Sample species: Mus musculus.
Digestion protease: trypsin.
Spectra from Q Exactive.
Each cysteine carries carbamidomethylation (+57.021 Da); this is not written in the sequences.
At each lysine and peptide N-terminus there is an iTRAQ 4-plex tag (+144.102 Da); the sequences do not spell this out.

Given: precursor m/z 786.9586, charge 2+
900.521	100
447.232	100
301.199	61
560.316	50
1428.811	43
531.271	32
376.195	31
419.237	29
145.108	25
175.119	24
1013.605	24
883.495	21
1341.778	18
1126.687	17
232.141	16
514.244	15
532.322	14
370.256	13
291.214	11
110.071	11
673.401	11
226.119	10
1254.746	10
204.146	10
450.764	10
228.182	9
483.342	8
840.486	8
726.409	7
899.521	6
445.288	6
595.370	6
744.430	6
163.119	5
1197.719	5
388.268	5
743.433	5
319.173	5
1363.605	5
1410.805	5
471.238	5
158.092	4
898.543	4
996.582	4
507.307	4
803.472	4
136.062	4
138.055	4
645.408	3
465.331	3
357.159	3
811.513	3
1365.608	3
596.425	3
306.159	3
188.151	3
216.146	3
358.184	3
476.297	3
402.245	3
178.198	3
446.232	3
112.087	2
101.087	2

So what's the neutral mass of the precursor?
1571.903 Da = 2 × (m/z − 1.00728).

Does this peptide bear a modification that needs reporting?
Negative.

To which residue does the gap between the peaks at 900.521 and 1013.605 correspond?
The two peaks differ by 113.084; this matches leucine or isoleucine (L/I), residue mass 113.084.

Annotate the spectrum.
immonium R-NH3 = 112.087 | cleaved tag = 145.108 | y1-NH3 = 158.092 | y1 = 175.119 | a1 = 204.146 | internal PQ = 226.119 | b1 = 232.141 | y2 = 306.159 | b2 = 319.173 | internal PQM = 357.159 | b3-H2O = 358.184 | internal PK = 370.256 | b3 = 376.195 | a4 = 419.237 | b4 = 447.232 | y6++ = 450.764 | internal LPK = 483.342 | y7++ = 507.307 | y4-NH3 = 514.244 | y4 = 531.271 | a5 = 532.322 | b5 = 560.316 | internal PKPQ = 595.370 | internal LLPK = 596.425 | a6 = 645.408 | b6 = 673.401 | internal PKPQM = 726.409 | y5 = 803.472 | y6-NH3 = 883.495 | y6 = 900.521 | y7-NH3 = 996.582 | y7 = 1013.605 | y8 = 1126.687 | y9 = 1197.719 | y10 = 1254.746 | y11 = 1341.778

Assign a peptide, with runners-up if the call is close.
SSGALLPKPQMR [very high, 99%]

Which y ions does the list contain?
y1, y2, y4, y5, y6, y7, y8, y9, y10 and y11.